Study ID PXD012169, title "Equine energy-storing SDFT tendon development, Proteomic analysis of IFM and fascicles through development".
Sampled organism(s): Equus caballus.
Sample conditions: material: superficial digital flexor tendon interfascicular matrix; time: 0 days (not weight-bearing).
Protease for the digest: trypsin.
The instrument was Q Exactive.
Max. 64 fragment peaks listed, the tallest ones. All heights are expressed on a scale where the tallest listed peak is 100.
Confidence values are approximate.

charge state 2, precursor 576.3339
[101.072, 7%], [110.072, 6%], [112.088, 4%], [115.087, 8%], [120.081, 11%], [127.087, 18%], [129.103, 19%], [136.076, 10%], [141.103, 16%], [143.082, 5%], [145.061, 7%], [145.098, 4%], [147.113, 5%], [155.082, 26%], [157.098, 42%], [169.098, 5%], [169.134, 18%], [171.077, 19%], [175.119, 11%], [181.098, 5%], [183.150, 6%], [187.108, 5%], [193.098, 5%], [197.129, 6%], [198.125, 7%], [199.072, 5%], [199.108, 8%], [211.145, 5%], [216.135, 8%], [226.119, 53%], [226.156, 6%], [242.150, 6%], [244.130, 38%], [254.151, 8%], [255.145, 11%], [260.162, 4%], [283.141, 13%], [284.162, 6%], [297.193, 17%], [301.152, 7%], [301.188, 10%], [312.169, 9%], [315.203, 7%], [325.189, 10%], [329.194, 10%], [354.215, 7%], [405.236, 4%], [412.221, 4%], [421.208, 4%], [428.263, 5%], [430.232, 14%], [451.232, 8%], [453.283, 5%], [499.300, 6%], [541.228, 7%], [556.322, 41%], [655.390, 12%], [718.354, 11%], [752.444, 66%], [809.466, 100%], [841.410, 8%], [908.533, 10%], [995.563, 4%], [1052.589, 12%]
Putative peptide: VGSVGPVGAVGPR [99%]
Modifications: none | Molecular formula: C50H86N16O15 | Calculated mass: 1150.6459 Da | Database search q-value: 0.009 | Protein: Collagen type I alpha 2 chain (COL1A2, F6RTI8) | Species: Equus caballus | Cleavage: one end was not made by the enzyme | Order not shown by the fragments: G11-P12
Matched peaks: y1 (175.119) | y3 (329.194) | y4 (428.263) | y5 (499.300) | y6 (556.322) | y7 (655.390) | y8 (752.444) | y9 (809.466) | y9^2 (405.236) | y10 (908.533) | y11 (995.563) | y12 (1052.589) | b2 (157.098) | b3 (244.130) | y2-NH3 (255.145) | y3-NH3 (312.169) | b3-H2O (226.119) | b4-H2O (325.189) | a2 (129.103) | a3 (216.135) | int GP-CO (127.087) | int GS (145.061) | int GP (155.082) | int SV-H2O (169.098) | int PV-CO (169.134) | int SV (187.108) | int PV (197.129) | int VGP (254.151) | int GSVG (301.152) | imm(R-NH3) (112.088)